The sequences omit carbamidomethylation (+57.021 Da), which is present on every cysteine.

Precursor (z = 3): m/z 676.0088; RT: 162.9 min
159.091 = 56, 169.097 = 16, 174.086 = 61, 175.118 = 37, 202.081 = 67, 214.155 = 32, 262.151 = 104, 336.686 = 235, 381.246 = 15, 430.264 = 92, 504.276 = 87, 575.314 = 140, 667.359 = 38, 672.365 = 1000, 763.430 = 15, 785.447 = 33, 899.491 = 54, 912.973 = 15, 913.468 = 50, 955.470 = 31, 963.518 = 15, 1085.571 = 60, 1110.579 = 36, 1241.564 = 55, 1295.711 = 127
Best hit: NSTYQHPIWNLPAIESR (confidence 0.99)
Formula: C91H136N26O27
Precursor error: -1.1 ppm
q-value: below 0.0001
From protein: Uncharacterized protein (PP_1788, Q88LY8)
Location: 123-139
Neutral mass: 2025.005 Da
Order taken from the database: N1-S2, T3-H6, P7-I8, I14-E15
Fragment ions: 175.118 y1, 262.151 y2, 504.276 y4, 575.314 y5, 672.365 y6, 336.686 y6^2, 785.447 y7, 899.491 y8, 1085.571 y9, 1295.711 y11, 912.973 y15^2, 202.081 b2, 1241.564 b10, 174.086 a2, 169.097 int PA, 159.091 imm. W

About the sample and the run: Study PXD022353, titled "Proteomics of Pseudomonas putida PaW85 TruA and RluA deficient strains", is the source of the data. Species sampled: Pseudomonas putida KT2440. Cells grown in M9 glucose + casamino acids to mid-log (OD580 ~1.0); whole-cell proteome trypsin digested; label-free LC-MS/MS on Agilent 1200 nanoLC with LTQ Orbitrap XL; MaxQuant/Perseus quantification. The sample: strain: PaW85 (KT2440 isogenic); material: whole cells; genotype: wild type; medium: M9 glucose + casamino acids; time: mid-log phase. Protein digestion was performed with trypsin. Run on LTQ Orbitrap XL.